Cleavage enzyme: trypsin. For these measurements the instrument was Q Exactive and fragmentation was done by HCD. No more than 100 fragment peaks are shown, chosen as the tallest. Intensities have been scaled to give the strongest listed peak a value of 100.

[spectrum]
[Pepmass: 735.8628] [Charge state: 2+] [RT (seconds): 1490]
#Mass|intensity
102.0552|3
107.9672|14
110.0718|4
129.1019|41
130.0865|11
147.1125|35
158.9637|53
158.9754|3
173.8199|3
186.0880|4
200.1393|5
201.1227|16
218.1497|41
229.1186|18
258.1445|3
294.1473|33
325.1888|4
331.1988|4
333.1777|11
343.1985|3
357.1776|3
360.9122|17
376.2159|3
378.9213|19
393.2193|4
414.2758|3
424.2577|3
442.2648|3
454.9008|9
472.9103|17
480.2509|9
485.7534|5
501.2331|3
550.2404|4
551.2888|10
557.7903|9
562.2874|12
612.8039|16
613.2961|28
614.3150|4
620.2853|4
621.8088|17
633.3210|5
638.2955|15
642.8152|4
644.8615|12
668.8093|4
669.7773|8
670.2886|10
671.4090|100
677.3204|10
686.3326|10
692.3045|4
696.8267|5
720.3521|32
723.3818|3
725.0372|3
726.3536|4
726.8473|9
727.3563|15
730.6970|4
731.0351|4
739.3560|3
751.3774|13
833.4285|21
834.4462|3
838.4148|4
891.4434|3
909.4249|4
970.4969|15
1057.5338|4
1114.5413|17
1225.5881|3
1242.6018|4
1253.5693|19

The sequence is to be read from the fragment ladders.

A precursor at m/z 735.8628 with charge 2+ means a neutral mass of 1469.711 Da.

Stepping through the y ions from the C-terminus, beginning from water plus a proton (19.018):
y1 147.1125: +128.0947 = K
y2 218.1497: +71.0372 = A
y3 333.1777: +115.0280 = D
y5 562.2874: +229.1097 = perhaps Q + T (order unknown)
y6 633.3210: +71.0336 = A
y7 720.3521: +87.0311 = S
y8 833.4285: +113.0764 = L/I
y9 970.4969: +137.0684 = H
y10 1057.5338: +87.0369 = S
y11 1114.5413: +57.0075 = G
y12 1242.6018: +128.0605 = Q
Last y ion to whole peptide (MH+): 228.12 = perhaps D + L/I, or E + V (order unknown)

Take a proton (1.007) as the start and read the b series from the N-terminus:
b2 229.1186: +228.1113 = perhaps D + L/I, or E + V, or M + P (order unknown)
b3 357.1776: +128.0590 = Q
b5 501.2331: +144.0555 = perhaps G + S (order unknown)
b6 638.2955: +137.0624 = H
b7 751.3774: +113.0819 = L/I
b8 838.4148: +87.0374 = S
b? 1253.5693: +415.1545 = an unassigned stretch
From the last b ion to the whole peptide (MH+, less water): 199.14 = perhaps A + K (order unknown)

Result: [228.1113]QGSHLSA[229.1097]DAK, incomplete where a mass is shown. Mass does not tell L from I, so L stands for either.

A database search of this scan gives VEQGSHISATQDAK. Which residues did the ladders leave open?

228.1113: VE, 228.111 by calculation
229.1097: TQ, 229.106 by calculation
Its calculated mass is 1469.711 Da, and the precursor gives 1469.711.

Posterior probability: 99%
Annotated peaks: {"y1": 147.1125, "y2": 218.1497, "y3": 333.1777, "y5": 562.2874, "y6": 633.3210, "y7": 720.3521, "y8": 833.4285, "y9": 970.4969, "y9++": 485.7534, "y10": 1057.5338, "y11": 1114.5413, "y12": 1242.6018, "y12++": 621.8088, "y13++": 686.3326, "b2": 229.1186, "b3": 357.1776, "b5": 501.2331, "b6": 638.2955, "b7": 751.3774, "b8": 838.4148, "b9": 909.4249, "b12": 1253.5693, "y1-H2O": 129.1019, "y1-NH3": 130.0865, "y2-H2O": 200.1393, "y12-NH3": 1225.5881, "y12-H2O++": 612.8039, "y12-NH3++": 613.2961, "y13-H2O++": 677.3204, "b6-H2O": 620.2853, "b9-H2O": 891.4434, "a2": 201.1227, "a7": 723.3818, "precursor-H2O++": 726.8473, "precursor-NH3++": 727.3563, "int QG": 186.0880, "immonium E": 102.0552, "immonium H": 110.0718}